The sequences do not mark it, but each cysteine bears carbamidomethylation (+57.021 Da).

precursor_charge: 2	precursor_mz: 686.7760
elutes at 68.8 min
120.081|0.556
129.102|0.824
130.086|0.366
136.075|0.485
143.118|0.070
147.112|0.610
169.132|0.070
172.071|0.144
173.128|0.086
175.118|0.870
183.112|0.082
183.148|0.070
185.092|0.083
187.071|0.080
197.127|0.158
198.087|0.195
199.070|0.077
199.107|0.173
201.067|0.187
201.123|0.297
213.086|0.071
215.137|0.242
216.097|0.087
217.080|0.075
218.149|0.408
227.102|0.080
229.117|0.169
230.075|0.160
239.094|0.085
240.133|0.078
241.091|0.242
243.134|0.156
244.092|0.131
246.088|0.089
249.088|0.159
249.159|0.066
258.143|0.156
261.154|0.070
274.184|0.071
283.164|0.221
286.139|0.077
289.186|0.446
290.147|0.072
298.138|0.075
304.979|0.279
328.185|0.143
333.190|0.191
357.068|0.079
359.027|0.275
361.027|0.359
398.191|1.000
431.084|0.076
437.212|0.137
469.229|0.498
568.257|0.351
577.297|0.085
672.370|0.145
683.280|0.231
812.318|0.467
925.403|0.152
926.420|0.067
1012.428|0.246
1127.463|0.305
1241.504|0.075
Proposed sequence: MNDSLEDMFDR
Chance of being right: 99%
Alternatives: nothing close
Elemental formula: C55H85N15O22S2
Monoisotopic mass: 1371.5435 Da
Mass error: -4.4 ppm
Source protein: DNA endonuclease RBBP8 (Rbbp8, Q80YR6)
Protein's organism: Mus musculus
Measured neutral mass: 1371.537 Da
Fragment annotation:
120.081: imm(F)
175.118: y1
246.088: b2
290.147: y2
437.212: y3
568.257: y4
683.280: y5
812.318: y6
925.403: y7
1012.428: y8
1127.463: y9
1241.504: y10

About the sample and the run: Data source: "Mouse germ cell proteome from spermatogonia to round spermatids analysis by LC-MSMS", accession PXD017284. The origin of the sample is Mus musculus. Recorded for this sample: material: male germ cells; fraction: fraction 1. The protein sample was treated with trypsin for digestion. The mass spectrometer used was Q Exactive HF, with HCD as the fragmentation method.